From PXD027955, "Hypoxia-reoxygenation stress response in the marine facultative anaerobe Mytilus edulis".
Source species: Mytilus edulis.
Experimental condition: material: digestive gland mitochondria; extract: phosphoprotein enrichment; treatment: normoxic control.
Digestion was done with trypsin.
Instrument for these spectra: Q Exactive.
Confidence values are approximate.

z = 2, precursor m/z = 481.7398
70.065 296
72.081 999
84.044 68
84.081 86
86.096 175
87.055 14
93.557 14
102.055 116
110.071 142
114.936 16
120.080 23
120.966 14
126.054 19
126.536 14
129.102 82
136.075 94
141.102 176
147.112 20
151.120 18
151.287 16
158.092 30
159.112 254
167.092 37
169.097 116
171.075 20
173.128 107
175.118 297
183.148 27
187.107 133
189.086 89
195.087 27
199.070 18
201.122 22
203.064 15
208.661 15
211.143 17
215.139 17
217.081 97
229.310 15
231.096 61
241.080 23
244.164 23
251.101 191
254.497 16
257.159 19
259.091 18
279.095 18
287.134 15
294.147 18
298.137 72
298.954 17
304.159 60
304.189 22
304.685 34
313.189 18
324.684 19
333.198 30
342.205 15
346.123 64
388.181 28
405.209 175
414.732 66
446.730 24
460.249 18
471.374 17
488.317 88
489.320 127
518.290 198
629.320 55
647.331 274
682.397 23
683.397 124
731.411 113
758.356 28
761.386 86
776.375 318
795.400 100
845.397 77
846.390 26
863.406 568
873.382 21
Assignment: VSEELTER
Match probability: 0.90
Alternatives: none close
Modifications: none
Elemental formula: C39H67N11O17
Protein match: Prohibitin (MEDL_50108, A0A8S3U687)
Protein positions: 148-155
Organism: Mytilus edulis
Precursor neutral mass: 961.465 Da
Order not fixed by the main ion series: none
Fragment assignments:
- imm(V), 72.081
- y7, 863.406
- y6, 776.375
- y1, 175.118
- y5, 647.331
- a2, 159.112
- y4, 518.290
- imm(L/I), 86.096
- y3, 405.209
- b2, 187.107
- imm(E), 102.055
- b2-H2O, 169.097
- internal SE, 217.081
- internal SE-CO, 189.086
- y7-H2O, 845.397
- b3-H2O, 298.137
- imm(E-H2O), 84.044
- internal SEE, 346.123
- internal TE, 231.096
- y2, 304.159
- y5-H2O, 629.320
- y1-NH3, 158.092
- y3-NH3, 388.181
- internal EE-H2O, 241.080
- internal SE-H2O, 199.070
- internal EE, 259.091
- internal LT, 215.139
- y2-NH3, 287.134